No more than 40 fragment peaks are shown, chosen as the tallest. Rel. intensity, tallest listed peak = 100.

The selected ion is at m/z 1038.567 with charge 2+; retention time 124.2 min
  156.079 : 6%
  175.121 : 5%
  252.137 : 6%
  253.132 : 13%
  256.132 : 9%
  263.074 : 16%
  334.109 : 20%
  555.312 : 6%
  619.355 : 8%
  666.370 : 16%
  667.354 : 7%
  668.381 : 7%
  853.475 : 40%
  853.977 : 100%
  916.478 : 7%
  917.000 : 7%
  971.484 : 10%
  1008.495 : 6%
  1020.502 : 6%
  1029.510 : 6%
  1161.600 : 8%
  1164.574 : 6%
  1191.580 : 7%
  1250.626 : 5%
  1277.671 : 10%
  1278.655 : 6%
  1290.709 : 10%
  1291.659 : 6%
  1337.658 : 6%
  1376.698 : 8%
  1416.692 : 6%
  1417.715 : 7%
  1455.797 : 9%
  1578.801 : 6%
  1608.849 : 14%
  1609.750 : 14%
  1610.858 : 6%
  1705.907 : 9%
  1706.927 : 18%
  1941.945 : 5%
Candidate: LMPGSTLVLQC(cam)VAVGSPIPH
How sure: 65%
Lower-ranked matches: -
Observed mass: 2075.119 Da
Assigned peaks: 156.08 -> y1, 253.13 -> y2, 1164.57 -> y11, 1277.67 -> y12, 916.48 -> y18(2+)

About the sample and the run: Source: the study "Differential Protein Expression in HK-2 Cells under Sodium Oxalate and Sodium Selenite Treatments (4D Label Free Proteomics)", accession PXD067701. Sample organism: Homo sapiens. The sample: strain: HK-2; material: cells. Proteins were subjected to digestion with trypsin. Instrument: Q Exactive; fragmentation: HCD.